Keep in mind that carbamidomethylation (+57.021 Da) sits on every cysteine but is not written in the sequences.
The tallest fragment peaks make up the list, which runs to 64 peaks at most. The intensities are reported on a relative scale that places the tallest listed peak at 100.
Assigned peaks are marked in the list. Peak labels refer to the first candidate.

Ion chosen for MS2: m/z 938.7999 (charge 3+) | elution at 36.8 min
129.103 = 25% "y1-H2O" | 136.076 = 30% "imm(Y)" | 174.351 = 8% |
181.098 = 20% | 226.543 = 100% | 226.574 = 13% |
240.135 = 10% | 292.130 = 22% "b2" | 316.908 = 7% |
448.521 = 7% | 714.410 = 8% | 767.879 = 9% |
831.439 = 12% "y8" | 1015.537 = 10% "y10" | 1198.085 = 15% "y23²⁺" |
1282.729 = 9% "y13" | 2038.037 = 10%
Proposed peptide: YQKPVNNDTHGYDGPIAISNGGQIQK
Confidence: low

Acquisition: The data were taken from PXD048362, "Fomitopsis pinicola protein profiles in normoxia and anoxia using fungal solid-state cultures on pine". Biological source: Fomitopsis pinicola. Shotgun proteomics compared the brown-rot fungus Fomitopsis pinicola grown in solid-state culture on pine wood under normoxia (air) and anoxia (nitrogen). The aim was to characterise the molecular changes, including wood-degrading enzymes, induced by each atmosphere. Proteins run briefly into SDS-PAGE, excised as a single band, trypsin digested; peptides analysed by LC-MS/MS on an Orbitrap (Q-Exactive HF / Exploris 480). The enzyme used for digestion was trypsin. Instrument = Orbitrap Exploris 480.